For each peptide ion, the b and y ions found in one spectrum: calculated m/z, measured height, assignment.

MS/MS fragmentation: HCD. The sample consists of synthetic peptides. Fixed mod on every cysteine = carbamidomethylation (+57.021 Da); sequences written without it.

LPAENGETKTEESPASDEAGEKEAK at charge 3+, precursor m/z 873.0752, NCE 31
211.144	46 [b2]
218.150	51 [y2]
282.181	26 [b3]
347.193	17 [y3]
411.224	36 [b4]
475.287	23 [y4]
616.294	99 [y12++]
650.307	16 [b12++]
659.810	42 [y13++]
661.352	44 [y6]
693.823	25 [b13++]
732.389	28 [y7]
812.378	18 [b8]
861.431	29 [y8]
953.947	19 [y18++]
976.458	21 [y9]
1046.979	40 [y20++]
1063.490	57 [y10]
1104.001	26 [y21++]
1168.522	46 [y22++]
1204.041	73 [y23++]
1231.580	100 [y12]
1318.612	24 [y13]
1386.638	28 [b13]

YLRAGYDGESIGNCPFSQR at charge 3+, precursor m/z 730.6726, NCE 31
175.119	15 [y1]
303.178	4 [y2]
317.669	14 [y5++]
390.210	19 [y3]
397.684	13 [y6++]
433.256	4 [b3]
513.238	5 [b9++]
537.278	13 [y4]
556.754	10 [b10++]
634.331	100 [y5]
724.378	3 [b6]
794.361	32 [y6]
839.405	22 [b7]
896.426	14 [b8]
908.404	23 [y7]
965.426	85 [y8]
1025.469	18 [b9]
1078.510	5 [y9]
1112.501	33 [b10]
1165.542	4 [y10]
1225.585	3 [b11]
1282.606	5 [b12]

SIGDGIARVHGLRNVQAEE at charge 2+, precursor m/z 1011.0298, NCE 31
148.060	1 [y1]
201.123	1 [b2]
430.193	1 [b5]
476.199	1 [y4]
666.878	4 [b13++]
704.376	1 [y12++]
723.900	3 [b14++]
739.895	2 [y13++]
770.416	3 [b8]
773.434	2 [b15++]
796.437	1 [y14++]
824.948	100 [y15++]
837.463	3 [b16++]
845.411	1 [y7]
869.484	2 [b9]
872.982	2 [b17++]
937.503	13 [b18++]
1006.543	4 [b10]
1015.517	4 [y9]
1152.576	4 [y10]
1251.644	3 [y11]

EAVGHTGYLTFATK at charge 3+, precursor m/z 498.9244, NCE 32
147.113	39 [y1]
201.087	7 [b2]
233.637	5 [y4++]
248.160	58 [y2]
284.160	9 [y5++]
300.155	2 [b3]
319.198	59 [y3]
466.266	56 [y4]
494.236	1 [b5]
515.254	1 [b10++]
567.314	100 [y5]
569.798	8 [y10++]
598.309	17 [y11++]
647.843	10 [y12++]
652.305	4 [b7]
680.398	22 [y6]
683.362	6 [y13++]
815.368	3 [b8]
843.461	4 [y7]
900.483	12 [y8]
928.452	1 [b9]
1001.530	13 [y9]

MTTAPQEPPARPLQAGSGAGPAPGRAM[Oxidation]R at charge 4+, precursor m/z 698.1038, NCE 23
233.095	7 [b2]
334.143	5 [b3]
405.180	10 [b4]
502.233	1 [b5]
589.313	1 [y18+++]
590.793	1 [b11++]
600.799	1 [y13++]
630.292	1 [b6]
636.317	4 [y14++]
645.343	2 [y20+++]
677.694	34 [y21+++]
700.347	1 [y15++]
720.708	6 [y22+++]
759.334	3 [b7]
763.394	2 [y23+++]
774.404	6 [y7]
795.745	100 [y24+++]
805.415	2 [y17++]
819.424	9 [y25+++]
853.107	20 [y26+++]
886.789	3 [y27+++]

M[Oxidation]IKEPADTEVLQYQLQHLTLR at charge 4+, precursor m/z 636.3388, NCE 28
175.119	21 [y1]
261.127	3 [b2]
288.203	2 [y2]
308.162	4 [b5++]
320.200	2 [y5++]
343.681	3 [b6++]
389.251	7 [y3]
401.194	9 [b7++]
433.910	2 [y10+++]
440.772	5 [y7++]
451.718	16 [b8++]
471.605	12 [y11+++]
502.335	5 [y4]
504.628	3 [y12+++]
504.801	7 [y8++]
516.239	38 [b9++]
518.264	10 [b4]
565.774	11 [b10++]
581.325	6 [y14+++]
586.333	50 [y9++]
615.317	3 [b5]
639.394	9 [y5]
650.362	59 [y10++]
686.345	12 [b12++]
686.354	12 [b6]
706.904	100 [y11++]
718.701	2 [b18+++]
718.711	2 [y18+++]
756.438	55 [y12++]
801.381	17 [b7]
820.960	15 [y13++]
871.483	7 [y14++]
880.536	6 [y7]
902.429	7 [b8]
928.997	5 [y15++]
1008.595	3 [y8]
1031.471	18 [b9]
1130.540	6 [b10]
1171.658	6 [y9]

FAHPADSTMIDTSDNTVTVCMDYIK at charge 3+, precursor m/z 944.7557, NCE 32
147.113	16 [y1]
260.197	10 [y2]
356.172	65 [b3]
415.183	3 [y6++]
423.260	20 [y3]
464.717	3 [y7++]
479.708	6 [b9++]
524.262	6 [b5]
538.287	21 [y4]
593.763	3 [b11++]
639.289	10 [b6]
644.287	5 [b12++]
669.328	18 [y5]
726.321	7 [b7]
802.338	2 [b15++]
827.368	25 [b8]
829.358	67 [y6]
852.862	5 [b16++]
928.427	36 [y7]
958.409	51 [b9]
1029.474	100 [y8]
1071.493	32 [b10]
1128.543	33 [y9]
1186.520	29 [b11]
1229.590	11 [y10]
1287.567	10 [b12]
1343.633	6 [y11]
1458.660	6 [y12]
1489.626	6 [b14]
1603.669	3 [b15]

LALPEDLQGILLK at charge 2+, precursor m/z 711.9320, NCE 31
147.113	8 [y1]
185.128	38 [b2]
260.197	7 [y2]
298.213	7 [b3]
373.281	7 [y3]
543.386	6 [y5]
563.329	100 [y10++]
619.871	23 [y11++]
671.445	5 [y6]
784.529	5 [y7]
899.556	13 [y8]
937.499	3 [b9]
1028.599	9 [y9]
1125.651	65 [y10]
1238.735	3 [y11]
1309.773	3 [y12]